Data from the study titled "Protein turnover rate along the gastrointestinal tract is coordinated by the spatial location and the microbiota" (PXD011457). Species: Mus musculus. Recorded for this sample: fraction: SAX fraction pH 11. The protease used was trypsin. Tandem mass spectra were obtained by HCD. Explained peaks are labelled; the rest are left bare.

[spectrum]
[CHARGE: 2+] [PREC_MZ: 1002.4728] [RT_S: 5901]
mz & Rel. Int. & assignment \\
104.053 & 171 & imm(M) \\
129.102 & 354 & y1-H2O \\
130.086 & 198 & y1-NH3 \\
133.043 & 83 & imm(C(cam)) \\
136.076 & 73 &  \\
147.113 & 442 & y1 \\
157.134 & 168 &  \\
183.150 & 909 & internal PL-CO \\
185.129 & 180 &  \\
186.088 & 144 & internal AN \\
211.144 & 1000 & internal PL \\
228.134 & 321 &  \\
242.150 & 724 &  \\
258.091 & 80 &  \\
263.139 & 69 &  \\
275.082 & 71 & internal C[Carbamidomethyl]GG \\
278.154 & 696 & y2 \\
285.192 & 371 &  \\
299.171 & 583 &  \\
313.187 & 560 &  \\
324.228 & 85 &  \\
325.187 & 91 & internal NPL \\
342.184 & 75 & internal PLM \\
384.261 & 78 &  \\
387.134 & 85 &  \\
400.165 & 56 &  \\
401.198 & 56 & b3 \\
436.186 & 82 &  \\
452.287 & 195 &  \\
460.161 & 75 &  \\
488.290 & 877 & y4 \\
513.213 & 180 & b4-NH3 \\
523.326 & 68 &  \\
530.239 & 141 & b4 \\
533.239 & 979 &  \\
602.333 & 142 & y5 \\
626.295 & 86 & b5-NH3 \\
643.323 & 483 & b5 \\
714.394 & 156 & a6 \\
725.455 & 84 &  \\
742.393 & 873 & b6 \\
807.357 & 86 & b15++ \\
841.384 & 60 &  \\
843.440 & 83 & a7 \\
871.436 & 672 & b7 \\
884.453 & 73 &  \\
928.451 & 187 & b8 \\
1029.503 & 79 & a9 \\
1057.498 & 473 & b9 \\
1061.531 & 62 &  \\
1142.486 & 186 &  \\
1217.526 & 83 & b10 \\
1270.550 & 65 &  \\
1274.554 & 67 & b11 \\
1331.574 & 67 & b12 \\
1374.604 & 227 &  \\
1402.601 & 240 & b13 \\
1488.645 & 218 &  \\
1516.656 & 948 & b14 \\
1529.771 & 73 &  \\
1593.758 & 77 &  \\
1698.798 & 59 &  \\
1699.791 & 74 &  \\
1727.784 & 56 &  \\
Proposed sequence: [Acetyl]-AMRELVEGEC[Carbamidomethyl]GGANPLMK, probability 99%
Modifications: acetylation on the N-terminus and carbamidomethylation on C10; Chemical formula: C82H138N24O28S3; Mass error: +1.8 ppm; Explained intensity: 62%; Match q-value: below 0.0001; Protein match: Peroxisomal targeting signal 1 receptor (Pex5, O09012); Position in protein: 2-19; Organism: Mus musculus; Observed mass: 2002.931 Da; Residues whose order the peaks leave open: A1-R3